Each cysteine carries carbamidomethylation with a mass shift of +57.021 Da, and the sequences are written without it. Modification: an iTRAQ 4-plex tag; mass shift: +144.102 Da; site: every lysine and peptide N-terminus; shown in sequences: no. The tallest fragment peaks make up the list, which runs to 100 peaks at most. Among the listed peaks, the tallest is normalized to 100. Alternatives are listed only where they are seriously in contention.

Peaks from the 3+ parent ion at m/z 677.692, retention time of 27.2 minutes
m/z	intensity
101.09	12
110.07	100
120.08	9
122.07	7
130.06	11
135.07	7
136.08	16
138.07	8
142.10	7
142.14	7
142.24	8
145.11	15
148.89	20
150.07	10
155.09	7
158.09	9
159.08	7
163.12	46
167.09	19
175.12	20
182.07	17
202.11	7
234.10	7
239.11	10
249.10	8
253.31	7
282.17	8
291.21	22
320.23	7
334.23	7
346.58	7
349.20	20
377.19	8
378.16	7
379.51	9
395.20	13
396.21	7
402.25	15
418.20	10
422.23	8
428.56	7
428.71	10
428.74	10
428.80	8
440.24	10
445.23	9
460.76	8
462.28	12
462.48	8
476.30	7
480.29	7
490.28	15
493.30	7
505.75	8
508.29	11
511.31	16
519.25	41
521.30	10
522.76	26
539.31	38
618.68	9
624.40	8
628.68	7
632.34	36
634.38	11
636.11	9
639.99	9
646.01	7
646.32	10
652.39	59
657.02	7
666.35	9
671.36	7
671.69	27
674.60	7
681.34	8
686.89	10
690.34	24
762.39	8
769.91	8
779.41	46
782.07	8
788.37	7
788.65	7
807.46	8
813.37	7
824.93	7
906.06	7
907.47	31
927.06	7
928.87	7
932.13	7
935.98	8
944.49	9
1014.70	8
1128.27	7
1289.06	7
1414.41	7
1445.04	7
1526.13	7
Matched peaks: y1 175.12, y3 418.20, y4 519.25, y5 632.34, y6 779.41, y7 907.47, y8^2+ 522.76, y11^2+ 690.34, y14^2+ 824.93, b1 282.17, b3 440.24, b4 539.31, b5 652.39, y1-NH3 158.09, y6-NH3 762.39, y7-H2O^2+ 445.23, y11-H2O^2+ 681.34, b3-H2O 422.23, b4-H2O 521.30, b5-H2O 634.38, a4 511.31, a5 624.40, precursor-H2O^3+ 671.69, internal TG 159.08, internal TH 239.11, immonium H 110.07, immonium F 120.08, whole tag 145.11
Rank 1: HTGVIPTHHQFITNER [confident]
Share of listed intensity explained: 47%
Taxon: Homo sapiens
Order taken from the database: P6-H8, N14-E15

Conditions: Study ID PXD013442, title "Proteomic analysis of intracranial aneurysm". Derived from Homo sapiens. Experimental condition: material: brain vessel tissue; groups in itraq mix: control and three intracranial aneurysm subgroups (pooled). Cleaved with trypsin. Instrument and fragmentation method: LTQ Orbitrap, HCD.